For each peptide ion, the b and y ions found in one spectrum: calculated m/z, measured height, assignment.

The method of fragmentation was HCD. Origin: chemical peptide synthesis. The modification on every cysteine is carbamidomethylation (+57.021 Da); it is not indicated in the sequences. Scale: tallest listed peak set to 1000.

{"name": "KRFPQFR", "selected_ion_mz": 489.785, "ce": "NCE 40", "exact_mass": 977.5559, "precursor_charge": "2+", "mz": [175.119, 285.203, 322.187, 425.738, 547.299, 657.383, 694.367], "intensity": [1000, 60, 74, 42, 149, 67, 185], "annotation": ["y1", "b2", "y2", "y6²⁺", "y4", "b5", "y5"]}

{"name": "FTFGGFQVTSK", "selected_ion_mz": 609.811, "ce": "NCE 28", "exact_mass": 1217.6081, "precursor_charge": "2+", "mz": [147.113, 234.145, 249.123, 335.193, 355.198, 383.708, 396.192, 412.219, 434.261, 453.213, 485.753, 510.235, 536.277, 562.320, 657.303, 709.388, 766.409, 785.362, 823.431, 884.430, 970.499, 1071.547], "intensity": [21, 58, 346, 134, 4, 3, 3, 4, 75, 16, 210, 8, 28, 73, 4, 67, 234, 8, 760, 5, 1000, 151], "annotation": ["y1", "y2", "b2", "y3", "y6²⁺", "y7²⁺", "b3", "y8²⁺", "y4", "b4", "y9²⁺", "b5", "y10²⁺", "y5", "b6", "y6", "y7", "b7", "y8", "b8", "y9", "y10"]}

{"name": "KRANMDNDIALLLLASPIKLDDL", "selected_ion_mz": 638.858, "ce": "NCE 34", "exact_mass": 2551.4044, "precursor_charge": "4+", "mz": [132.102, 247.129, 285.203, 301.166, 358.679, 362.156, 377.185, 407.239, 414.880, 415.701, 450.755, 452.575, 470.283, 473.214, 475.240, 490.270, 527.964, 529.756, 565.275, 580.654, 601.324, 603.335, 621.817, 678.359, 716.419, 734.901, 791.443, 813.472, 826.961, 830.394, 870.477, 900.504, 945.421, 971.541, 1058.505, 1084.625, 1129.542, 1197.709, 1242.626, 1355.710], "intensity": [120, 74, 7, 2, 17, 9, 8, 278, 10, 5, 65, 24, 15, 116, 7, 18, 5, 149, 340, 6, 17, 162, 901, 1000, 50, 499, 80, 265, 24, 7, 9, 132, 34, 93, 22, 27, 27, 5, 26, 7], "annotation": ["y1", "y2", "b2", "b5²⁺", "b6²⁺", "y3", "b10³⁺", "y7²⁺", "b11³⁺", "b7²⁺", "y8²⁺", "b12³⁺", "b4", "b8²⁺", "y4", "b13³⁺", "b14³⁺", "b9²⁺", "b10²⁺", "b16³⁺", "b5", "y5", "b11²⁺", "b12²⁺", "y6", "b13²⁺", "b14²⁺", "y7", "b15²⁺", "b7", "b16²⁺", "y8", "b8", "y9", "b9", "y10", "b10", "y11", "b11", "b12"]}

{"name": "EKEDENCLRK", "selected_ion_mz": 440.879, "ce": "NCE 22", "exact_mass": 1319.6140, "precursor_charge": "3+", "mz": [147.113, 288.668, 303.214, 345.689, 410.211, 416.298, 467.724, 502.214, 532.245, 576.329, 587.761, 596.293], "intensity": [31, 74, 23, 244, 331, 100, 190, 33, 1000, 94, 85, 76], "annotation": ["y1", "y4²⁺", "y2", "y5²⁺", "y6²⁺", "y3", "y7²⁺", "b4", "y8²⁺", "y4", "b9²⁺", "y9²⁺"]}

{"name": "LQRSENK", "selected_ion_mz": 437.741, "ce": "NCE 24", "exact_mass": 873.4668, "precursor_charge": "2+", "mz": [147.113, 261.156, 390.198, 614.326, 761.390], "intensity": [888, 114, 65, 220, 1000], "annotation": ["y1", "y2", "y3", "b5", "y6"]}

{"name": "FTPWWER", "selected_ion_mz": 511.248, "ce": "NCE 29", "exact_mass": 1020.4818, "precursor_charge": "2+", "mz": [175.119, 249.123, 304.162, 338.664, 387.190, 437.714, 490.241, 676.320, 773.373, 874.421], "intensity": [56, 157, 24, 8, 1000, 31, 293, 279, 859, 17], "annotation": ["y1", "b2", "y2", "y4²⁺", "y5²⁺", "y6²⁺", "y3", "y4", "y5", "y6"]}

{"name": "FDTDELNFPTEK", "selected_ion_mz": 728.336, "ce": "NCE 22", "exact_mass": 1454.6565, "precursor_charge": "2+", "mz": [147.113, 263.103, 276.155, 364.150, 377.203, 474.256, 479.177, 489.251, 546.764, 597.288, 608.220, 621.324, 654.801, 721.304, 735.367, 835.347, 848.451, 977.494, 982.415, 1079.468, 1092.521, 1180.516, 1193.568, 1308.595], "intensity": [91, 519, 46, 155, 67, 1000, 151, 6, 6, 291, 177, 407, 22, 172, 513, 117, 329, 180, 175, 9, 184, 7, 286, 70], "annotation": ["y1", "b2", "y2", "b3", "y3", "y4", "b4", "y8²⁺", "y9²⁺", "y10²⁺", "b5", "y5", "y11²⁺", "b6", "y6", "b7", "y7", "y8", "b8", "b9", "y9", "b10", "y10", "y11"]}

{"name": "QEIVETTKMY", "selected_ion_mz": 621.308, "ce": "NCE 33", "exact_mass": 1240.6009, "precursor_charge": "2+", "mz": [182.081, 258.108, 313.122, 371.193, 441.217, 470.261, 530.771, 542.264, 599.304, 643.312, 700.351, 772.355, 801.399, 871.423, 984.507, 1060.534, 1113.550], "intensity": [438, 1000, 422, 493, 552, 64, 85, 288, 57, 436, 22, 512, 38, 418, 203, 15, 35], "annotation": ["y1", "b2", "y2", "b3", "y3", "b4", "b9²⁺", "y4", "b5", "y5", "b6", "y6", "b7", "y7", "y8", "b9", "y9"]}